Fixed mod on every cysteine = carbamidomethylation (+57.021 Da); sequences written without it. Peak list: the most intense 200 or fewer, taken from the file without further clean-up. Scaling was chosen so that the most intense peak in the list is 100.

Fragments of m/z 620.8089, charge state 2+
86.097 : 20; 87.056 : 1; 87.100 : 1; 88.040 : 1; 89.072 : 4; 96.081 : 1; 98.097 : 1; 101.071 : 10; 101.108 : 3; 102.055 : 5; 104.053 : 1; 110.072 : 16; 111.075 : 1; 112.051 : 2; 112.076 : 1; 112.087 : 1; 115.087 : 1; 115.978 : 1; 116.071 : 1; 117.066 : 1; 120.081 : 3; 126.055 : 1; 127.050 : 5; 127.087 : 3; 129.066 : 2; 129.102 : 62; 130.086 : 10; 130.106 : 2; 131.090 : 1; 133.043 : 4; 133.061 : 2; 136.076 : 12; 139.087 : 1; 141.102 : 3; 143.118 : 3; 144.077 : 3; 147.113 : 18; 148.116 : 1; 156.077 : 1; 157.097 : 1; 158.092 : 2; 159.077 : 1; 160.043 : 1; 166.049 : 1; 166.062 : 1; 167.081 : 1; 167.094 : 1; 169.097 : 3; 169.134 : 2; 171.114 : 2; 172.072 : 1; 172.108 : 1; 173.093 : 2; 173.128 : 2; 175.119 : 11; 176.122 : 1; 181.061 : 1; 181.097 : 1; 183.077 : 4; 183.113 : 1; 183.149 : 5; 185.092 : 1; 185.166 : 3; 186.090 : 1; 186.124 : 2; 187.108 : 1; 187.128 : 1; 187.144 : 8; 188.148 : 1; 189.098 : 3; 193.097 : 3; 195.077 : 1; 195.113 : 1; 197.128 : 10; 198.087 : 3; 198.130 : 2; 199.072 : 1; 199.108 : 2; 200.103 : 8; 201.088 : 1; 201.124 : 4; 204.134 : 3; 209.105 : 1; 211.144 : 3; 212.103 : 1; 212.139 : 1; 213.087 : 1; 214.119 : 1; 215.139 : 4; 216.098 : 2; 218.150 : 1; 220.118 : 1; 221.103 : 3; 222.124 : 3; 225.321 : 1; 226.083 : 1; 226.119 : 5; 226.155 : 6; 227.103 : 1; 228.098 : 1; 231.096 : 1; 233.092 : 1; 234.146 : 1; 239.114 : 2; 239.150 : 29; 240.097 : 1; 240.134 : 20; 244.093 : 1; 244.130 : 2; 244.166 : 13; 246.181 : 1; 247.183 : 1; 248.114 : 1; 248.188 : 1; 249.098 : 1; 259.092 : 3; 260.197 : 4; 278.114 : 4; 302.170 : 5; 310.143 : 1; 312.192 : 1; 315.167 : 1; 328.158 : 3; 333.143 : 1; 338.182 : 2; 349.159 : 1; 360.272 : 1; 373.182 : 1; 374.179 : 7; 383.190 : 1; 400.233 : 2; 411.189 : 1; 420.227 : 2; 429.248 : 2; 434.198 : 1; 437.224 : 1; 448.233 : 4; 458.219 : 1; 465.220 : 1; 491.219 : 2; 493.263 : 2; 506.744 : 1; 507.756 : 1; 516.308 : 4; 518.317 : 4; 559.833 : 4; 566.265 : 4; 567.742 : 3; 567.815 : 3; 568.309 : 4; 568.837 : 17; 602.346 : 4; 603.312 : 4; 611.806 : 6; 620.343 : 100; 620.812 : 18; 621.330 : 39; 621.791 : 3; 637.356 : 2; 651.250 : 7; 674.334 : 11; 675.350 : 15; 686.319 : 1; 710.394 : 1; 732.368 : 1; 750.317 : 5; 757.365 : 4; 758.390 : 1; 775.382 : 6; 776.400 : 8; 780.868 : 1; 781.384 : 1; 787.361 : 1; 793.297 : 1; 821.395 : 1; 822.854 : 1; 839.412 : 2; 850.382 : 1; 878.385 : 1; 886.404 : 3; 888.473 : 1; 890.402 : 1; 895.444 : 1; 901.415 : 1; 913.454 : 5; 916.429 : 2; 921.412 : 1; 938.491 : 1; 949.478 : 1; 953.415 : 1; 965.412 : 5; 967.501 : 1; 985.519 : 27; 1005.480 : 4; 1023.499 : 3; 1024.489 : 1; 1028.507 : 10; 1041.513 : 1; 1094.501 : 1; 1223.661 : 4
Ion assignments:
| m/z | ion |
|---|---|
| 147.113 | y1 +K |
| 260.197 | y2 +L |
| 420.227 | y3 +C |
| 675.350 | y6 +PSA |
| 338.182 | y6^2 |
| 776.400 | y7 +T |
| 913.454 | y8 +H |
| 1041.513 | y9 +Q |
| 200.103 | b2 +AQ |
| 328.158 | b3 +Q |
| 465.220 | b4 +H |
| 566.265 | b5 +T |
| 821.395 | b8 +PSA |
| 491.219 | b9^2 +C |
| 1094.501 | b10 +L |
| 129.102 | y1-H2O |
| 130.086 | y1-NH3 |
| 758.390 | y7-H2O |
| 895.444 | y8-H2O |
| 448.233 | y8-H2O^2 |
| 1023.499 | y9-H2O |
| 1024.489 | y9-NH3 |
| 183.077 | b2-NH3 |
| 172.108 | a2 |
| 437.224 | a4 |
| 611.806 | prec-H2O^2 |
| 620.812 | prec^2 |
| 86.097 | imm(L/I) |
| 101.071 | imm(Q) |
| 101.108 | imm(K) |
| 110.072 | imm(H) |
| 133.043 | imm(C(cam)) |
| 87.100 | imm(L/I)+i |
| 111.075 | imm(H)+i |
| 130.106 | y1-H2O+i |
| 131.090 | y1-NH3+i |
| 148.116 | y1+i |
Putative peptide: AQQHTPSACLK 99%
PTMs: only the fixed ones
Chemical formula: C51H85N17O17S
Monoisotopic mass: 1239.6030 Da
Precursor mass error: +0.2 ppm
Matched intensity: 29%

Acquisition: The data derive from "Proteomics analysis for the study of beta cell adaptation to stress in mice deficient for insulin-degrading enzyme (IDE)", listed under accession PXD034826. The sample was taken from Mus musculus. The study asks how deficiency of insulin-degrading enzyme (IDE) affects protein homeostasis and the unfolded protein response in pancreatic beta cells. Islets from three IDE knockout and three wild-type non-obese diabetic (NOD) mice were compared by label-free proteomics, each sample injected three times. Recorded for this sample: strain: NOD; material: pancreatic islets. Digest: trypsin. Instrument of acquisition: timsTOF. Where isotope peaks gave a fragment's charge, it was converted to its singly charged m/z.